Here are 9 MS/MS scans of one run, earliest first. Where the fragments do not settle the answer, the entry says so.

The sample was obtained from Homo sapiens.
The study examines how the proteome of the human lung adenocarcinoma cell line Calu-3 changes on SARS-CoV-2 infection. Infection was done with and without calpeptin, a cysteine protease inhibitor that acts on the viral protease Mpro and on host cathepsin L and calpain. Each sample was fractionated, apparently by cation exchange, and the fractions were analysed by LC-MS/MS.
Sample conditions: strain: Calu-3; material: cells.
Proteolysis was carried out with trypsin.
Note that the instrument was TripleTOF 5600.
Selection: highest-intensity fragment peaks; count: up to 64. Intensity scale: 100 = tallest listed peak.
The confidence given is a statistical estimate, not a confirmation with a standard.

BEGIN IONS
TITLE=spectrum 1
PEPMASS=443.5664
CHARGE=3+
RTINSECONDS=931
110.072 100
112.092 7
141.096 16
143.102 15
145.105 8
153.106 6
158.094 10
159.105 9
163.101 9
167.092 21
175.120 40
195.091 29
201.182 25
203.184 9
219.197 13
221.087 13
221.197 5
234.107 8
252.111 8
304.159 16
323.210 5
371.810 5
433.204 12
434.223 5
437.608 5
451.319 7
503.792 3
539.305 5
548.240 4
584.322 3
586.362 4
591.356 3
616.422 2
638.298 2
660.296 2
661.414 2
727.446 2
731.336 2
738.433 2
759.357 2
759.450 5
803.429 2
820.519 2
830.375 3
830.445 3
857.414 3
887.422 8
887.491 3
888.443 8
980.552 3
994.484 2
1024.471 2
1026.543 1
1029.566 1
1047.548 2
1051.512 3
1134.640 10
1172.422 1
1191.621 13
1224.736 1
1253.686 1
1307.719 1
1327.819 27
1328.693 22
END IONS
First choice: not identified

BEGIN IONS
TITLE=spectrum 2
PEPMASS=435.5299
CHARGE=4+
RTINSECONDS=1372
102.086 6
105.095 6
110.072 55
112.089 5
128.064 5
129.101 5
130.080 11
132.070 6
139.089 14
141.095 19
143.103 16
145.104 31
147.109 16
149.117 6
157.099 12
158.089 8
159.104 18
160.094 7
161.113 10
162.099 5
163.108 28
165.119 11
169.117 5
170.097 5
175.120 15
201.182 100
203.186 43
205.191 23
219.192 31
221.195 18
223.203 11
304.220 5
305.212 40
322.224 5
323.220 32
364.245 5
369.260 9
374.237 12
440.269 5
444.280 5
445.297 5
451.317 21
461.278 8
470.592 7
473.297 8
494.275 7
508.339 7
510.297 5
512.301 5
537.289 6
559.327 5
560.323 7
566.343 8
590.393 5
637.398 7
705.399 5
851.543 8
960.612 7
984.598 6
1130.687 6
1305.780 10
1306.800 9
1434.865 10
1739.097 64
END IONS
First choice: unknown

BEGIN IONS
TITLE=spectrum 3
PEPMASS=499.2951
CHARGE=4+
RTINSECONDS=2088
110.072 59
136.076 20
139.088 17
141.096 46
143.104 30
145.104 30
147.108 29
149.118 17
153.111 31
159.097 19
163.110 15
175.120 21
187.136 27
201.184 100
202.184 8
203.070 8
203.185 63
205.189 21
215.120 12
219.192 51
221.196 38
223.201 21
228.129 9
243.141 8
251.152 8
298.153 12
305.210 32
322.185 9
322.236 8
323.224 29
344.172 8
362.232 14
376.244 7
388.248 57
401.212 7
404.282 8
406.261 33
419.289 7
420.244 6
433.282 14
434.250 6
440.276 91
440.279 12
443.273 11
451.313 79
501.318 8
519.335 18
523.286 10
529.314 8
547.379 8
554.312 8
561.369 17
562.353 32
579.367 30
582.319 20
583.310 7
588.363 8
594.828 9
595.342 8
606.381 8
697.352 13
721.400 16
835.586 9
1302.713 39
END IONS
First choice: unknown

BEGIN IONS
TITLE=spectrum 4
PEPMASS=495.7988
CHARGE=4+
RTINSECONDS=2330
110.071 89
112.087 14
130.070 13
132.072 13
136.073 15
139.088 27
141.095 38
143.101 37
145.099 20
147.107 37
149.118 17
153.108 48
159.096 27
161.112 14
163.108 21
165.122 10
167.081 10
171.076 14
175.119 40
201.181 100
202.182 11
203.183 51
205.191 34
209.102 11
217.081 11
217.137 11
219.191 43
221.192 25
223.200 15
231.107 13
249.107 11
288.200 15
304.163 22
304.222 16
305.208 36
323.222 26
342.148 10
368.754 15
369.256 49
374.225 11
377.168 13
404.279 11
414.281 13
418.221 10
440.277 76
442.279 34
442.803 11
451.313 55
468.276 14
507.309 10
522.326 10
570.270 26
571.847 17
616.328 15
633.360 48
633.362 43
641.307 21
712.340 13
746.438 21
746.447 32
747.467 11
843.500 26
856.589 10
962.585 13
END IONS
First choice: none found

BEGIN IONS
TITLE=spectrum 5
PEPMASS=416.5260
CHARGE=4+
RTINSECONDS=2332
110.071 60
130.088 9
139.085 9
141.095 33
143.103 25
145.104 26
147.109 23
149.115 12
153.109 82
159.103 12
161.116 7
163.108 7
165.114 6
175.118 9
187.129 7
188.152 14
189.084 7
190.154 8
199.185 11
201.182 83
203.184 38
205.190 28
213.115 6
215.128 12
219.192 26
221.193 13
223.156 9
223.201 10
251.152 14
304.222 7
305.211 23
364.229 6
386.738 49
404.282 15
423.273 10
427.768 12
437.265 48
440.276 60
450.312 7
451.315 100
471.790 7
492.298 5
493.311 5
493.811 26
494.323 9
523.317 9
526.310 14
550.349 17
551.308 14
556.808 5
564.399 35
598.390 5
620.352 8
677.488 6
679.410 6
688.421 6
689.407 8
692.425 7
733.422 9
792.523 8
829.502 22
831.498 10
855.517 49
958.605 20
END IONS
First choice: [iTRAQ8plex]-NNRIAILLK[iTRAQ8plex]
Probability: 0.70
Close rivals: nothing close
Peak assignments: y1 451.315; y2 564.399; y3 677.488; b3 689.407; b5++ 437.265; b6++ 493.811; b7++ 550.349; b5-H2O 855.517; tag ion 305.211

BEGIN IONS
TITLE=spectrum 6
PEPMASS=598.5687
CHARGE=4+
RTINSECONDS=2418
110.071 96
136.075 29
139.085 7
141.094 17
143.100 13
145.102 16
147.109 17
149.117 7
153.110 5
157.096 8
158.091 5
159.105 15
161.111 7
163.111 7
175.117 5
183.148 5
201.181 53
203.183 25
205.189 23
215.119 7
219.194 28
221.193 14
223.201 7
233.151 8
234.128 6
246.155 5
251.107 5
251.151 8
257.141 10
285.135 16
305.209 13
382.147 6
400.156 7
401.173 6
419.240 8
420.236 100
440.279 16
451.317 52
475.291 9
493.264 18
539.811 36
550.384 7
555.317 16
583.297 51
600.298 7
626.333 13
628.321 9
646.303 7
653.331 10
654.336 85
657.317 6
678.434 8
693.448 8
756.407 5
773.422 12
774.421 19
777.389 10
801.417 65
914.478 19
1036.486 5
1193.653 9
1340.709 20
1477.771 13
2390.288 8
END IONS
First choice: [iTRAQ8plex]-DYAFIHFDERDGAVK[iTRAQ8plex]
Probability: 0.99
Close rivals: nothing close
Peak assignments: y1 451.317; y2 550.384; y4 678.434; y6++ 475.291; y7++ 539.811; y8 1193.653; y9 1340.709; y10 1477.771; y10+++ 493.264; b1 420.236; b2 583.297; b3 654.336; b4 801.417; b5 914.478; b8++ 657.317; a2 555.317; a3 626.333; internal-IH 251.151; internal-HF-CO 257.141; internal-HF 285.135; imm H 110.071; imm Y 136.075

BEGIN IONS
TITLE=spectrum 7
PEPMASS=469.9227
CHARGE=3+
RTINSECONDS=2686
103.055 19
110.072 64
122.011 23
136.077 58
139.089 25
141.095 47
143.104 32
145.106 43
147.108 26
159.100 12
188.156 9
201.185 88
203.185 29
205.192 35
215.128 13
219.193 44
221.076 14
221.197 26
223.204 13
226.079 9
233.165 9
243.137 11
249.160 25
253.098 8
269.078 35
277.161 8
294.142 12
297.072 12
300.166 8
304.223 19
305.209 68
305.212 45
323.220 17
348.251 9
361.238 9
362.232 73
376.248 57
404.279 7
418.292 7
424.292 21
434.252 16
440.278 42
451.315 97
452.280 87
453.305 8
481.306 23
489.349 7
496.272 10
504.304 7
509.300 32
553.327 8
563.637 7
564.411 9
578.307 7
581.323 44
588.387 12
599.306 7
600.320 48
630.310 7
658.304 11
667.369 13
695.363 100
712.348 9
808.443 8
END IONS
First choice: not identified

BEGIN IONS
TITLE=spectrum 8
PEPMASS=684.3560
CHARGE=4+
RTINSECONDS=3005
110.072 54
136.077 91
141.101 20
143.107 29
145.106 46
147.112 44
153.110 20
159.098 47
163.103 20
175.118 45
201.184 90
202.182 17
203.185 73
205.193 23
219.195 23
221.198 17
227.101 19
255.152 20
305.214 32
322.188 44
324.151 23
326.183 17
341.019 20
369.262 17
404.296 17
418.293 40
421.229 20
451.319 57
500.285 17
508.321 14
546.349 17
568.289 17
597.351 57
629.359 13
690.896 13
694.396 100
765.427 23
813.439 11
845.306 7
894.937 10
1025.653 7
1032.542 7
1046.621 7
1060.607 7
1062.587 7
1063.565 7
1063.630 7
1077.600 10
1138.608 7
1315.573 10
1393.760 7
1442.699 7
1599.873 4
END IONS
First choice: [iTRAQ8plex]-LNDGHFM[Oxidation]PVLGFGTYAPPEVPR
Probability: 0.90
Close rivals: nothing close
Peak assignments: y1 175.118; y4 500.285; y6 694.396; y7 765.427; y15 1599.873; b1 418.293; b5++ 421.229; b7++ 568.289; b3-H2O 629.359; imm H 110.072; imm Y 136.077; tag ion 305.214

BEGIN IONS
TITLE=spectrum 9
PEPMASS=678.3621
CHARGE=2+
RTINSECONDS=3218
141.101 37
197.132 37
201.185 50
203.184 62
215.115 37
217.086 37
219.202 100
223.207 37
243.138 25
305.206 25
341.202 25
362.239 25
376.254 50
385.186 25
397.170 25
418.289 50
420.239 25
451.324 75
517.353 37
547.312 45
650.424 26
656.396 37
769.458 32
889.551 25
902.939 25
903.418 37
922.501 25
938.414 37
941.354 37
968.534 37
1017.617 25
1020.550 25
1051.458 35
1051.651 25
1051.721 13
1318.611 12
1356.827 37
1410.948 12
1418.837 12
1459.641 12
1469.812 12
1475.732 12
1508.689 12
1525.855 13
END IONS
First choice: [iTRAQ8plex]-IC[Methylthio]LEIMQR
Probability: 0.30
Close rivals: nothing close
Peak assignments: y4 547.312; y7 938.414; b1 418.289; b5 922.501